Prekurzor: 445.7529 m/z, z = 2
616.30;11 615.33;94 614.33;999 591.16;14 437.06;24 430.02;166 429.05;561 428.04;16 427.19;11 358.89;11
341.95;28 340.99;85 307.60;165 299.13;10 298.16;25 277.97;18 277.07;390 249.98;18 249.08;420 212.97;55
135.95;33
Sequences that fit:
* YLPEIAGK: 0.90
Molecular formula: C42H67N9O12; Mass error: +0.4 ppm; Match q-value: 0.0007; From protein: Polyamine aminopropyltransferase (speE, A0A7W0BXX1); Position in protein: 118-125; Protein's organism: Thermaerobacillus caldiproteolyticus; Observed mass: 889.491 Da; Order not fixed by the main ion series: Y1-L2, P3-K8
Labelled peaks: 614.33 -> y6 | 249.08 -> a2 | 277.07 -> b2 | 307.60 -> y6++ | 615.33 -> y6 isotope

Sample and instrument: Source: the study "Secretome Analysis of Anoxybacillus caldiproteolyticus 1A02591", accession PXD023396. Species sampled: Thermaerobacillus caldiproteolyticus. Secreted proteases of a thermophilic deep-sea hydrothermal vent bacterium were surveyed to understand its role in organic nitrogen degradation. The strain was grown in casein medium and the culture supernatant proteome was analysed in a single run. Sample conditions: strain: 1A02591; material: culture supernatant (secretome); medium: casein medium (0.3% casein, 0.2% yeast extract, artificial seawater, pH 7.5); time: 12 h growth at 55°C; extract: TCA/acetone precipitated proteins, trypsin digest; genome: JAEILW000000000. Protease for the digest: trypsin. Measured on LTQ Orbitrap Elite (CID). Fragments were measured at unit resolution, so match them within 0.5 m/z.